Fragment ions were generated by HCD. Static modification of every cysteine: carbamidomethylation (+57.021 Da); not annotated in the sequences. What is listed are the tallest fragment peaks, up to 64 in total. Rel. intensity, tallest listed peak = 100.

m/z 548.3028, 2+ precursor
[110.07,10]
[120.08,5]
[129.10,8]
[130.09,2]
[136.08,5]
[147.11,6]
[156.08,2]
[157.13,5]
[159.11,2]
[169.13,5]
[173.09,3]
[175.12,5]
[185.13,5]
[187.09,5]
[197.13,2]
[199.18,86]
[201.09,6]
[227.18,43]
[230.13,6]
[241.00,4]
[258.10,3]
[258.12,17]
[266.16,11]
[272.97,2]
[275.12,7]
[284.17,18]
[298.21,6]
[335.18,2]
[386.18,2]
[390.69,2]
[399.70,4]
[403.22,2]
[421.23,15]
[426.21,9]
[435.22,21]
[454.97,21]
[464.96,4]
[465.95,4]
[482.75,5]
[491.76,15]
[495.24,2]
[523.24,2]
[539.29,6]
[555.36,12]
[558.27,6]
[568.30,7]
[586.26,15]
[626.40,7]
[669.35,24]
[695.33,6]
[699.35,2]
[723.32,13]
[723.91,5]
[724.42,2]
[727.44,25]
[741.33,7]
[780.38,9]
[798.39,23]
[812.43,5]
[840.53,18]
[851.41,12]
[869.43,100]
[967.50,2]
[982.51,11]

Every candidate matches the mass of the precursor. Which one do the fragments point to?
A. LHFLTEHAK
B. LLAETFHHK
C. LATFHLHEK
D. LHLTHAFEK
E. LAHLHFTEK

B; LLAETFHHK.

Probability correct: 99%
Explained peaks: 110.07 imm(H), 120.08 imm(F), 129.10 y1-H2O, 130.09 y1-NH3, 147.11 y1, 157.13 int(LA-CO), 173.09 int(AE-CO), 185.13 int(LA), 199.18 a2, 201.09 int(AE), 227.18 b2, 266.16 y2-H2O, 275.12 int(HH), 284.17 y2, 298.21 b3, 335.18 y5++, 386.18 int(TFH), 390.69 y6-H2O++, 399.70 y6++, 403.22 y3-H2O, 421.23 y3, 426.21 y7-H2O++, 435.22 y7++, 482.75 y8-H2O++, 491.76 y8++, 523.24 int(TFHH), 539.29 p-H2O++, 568.30 y4, 669.35 y5, 780.38 y6-H2O, 798.39 y6, 812.43 b7, 851.41 y7-H2O, 869.43 y7, 982.51 y8